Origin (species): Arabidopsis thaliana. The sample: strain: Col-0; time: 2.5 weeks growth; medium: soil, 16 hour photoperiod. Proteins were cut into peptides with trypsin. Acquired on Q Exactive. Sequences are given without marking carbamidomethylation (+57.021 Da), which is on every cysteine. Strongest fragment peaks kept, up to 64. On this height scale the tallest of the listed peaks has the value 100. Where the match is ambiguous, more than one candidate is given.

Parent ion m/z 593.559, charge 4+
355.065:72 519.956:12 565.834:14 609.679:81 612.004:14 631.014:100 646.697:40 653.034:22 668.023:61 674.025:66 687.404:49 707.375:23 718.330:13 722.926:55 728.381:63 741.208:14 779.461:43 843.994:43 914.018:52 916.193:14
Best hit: STYEGM(+15.99)ELADKNKRPFVLTR - good
Modifications: oxidation on M6
Formula: C103H167N29O33S
Calculated monoisotopic mass: 2370.2002 Da
Intensity explained: 53%
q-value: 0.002
Residues the ladder does not order: S1-T2, D10-K11, N12-R20
Assigned peaks:
y9²⁺: 565.834
y11²⁺: 687.404
y12²⁺: 722.926
y13²⁺: 779.461
y14²⁺: 843.994
y15³⁺: 612.004
y16³⁺: 631.014
y17³⁺: 674.025
y18³⁺: 728.381